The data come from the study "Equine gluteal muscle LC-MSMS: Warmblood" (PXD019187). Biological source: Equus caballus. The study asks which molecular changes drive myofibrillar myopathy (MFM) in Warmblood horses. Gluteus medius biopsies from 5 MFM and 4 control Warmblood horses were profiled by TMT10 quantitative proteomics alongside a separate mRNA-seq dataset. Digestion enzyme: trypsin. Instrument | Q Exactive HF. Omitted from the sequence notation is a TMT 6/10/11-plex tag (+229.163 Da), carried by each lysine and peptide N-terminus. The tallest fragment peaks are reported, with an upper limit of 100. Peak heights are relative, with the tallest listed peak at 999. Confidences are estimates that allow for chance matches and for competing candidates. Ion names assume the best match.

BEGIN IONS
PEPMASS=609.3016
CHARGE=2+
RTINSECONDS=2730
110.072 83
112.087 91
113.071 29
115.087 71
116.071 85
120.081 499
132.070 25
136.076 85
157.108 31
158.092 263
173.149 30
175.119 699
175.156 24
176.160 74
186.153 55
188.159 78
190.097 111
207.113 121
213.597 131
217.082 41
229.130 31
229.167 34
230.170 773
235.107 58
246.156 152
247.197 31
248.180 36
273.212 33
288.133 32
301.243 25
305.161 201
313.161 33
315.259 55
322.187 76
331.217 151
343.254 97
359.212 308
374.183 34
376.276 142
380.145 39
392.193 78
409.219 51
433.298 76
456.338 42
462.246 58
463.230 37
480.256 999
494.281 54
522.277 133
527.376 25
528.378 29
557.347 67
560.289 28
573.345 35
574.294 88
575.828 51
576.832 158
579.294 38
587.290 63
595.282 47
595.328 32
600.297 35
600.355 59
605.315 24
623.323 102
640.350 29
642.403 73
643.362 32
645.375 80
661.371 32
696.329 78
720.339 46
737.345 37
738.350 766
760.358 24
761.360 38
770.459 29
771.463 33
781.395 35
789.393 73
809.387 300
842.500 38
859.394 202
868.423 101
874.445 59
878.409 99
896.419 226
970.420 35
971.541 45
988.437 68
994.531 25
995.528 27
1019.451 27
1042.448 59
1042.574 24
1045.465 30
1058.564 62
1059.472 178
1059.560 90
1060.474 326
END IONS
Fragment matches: y1 +R at 175.119, y2 +F at 322.187, y3 +S at 409.219, y4 +A at 480.256, y5 +D at 595.282, y6 +T at 696.329, y7 +Y at 859.394, b1 +E at 359.212, b2 +Y at 522.277, b3 +T at 623.323, b4 +D at 738.350, b5 +A at 809.387, b6 +S at 896.419, y1-H2O at 157.108, y1-NH3 at 158.092, y2-NH3 at 305.161, y3-NH3 at 392.193, y4-H2O at 462.246, y4-NH3 at 463.230, b3-H2O at 605.315, b4-H2O at 720.339, b6-H2O at 878.409, a1 at 331.217, a2 at 494.281, a3 at 595.328, a5 at 781.395, a6 at 868.423, prec-H2O++ at 600.297, internal-SF-CO at 207.113, internal-TD at 217.082, internal-SF at 235.107, internal-YTD at 380.145, imm. R-NH3 at 112.087, imm. F at 120.081, imm. Y at 136.076, cleaved tag at 230.170
Matches: {"EYTDASFR": 0.99}
Modifications: only the fixed ones | Chemical formula: C51[13C]4H81N12[15N]O18 | Backbone bonds with an ion: 7 of 7 | Precursor neutral mass: 1216.589 Da | Residues whose order the peaks leave open: none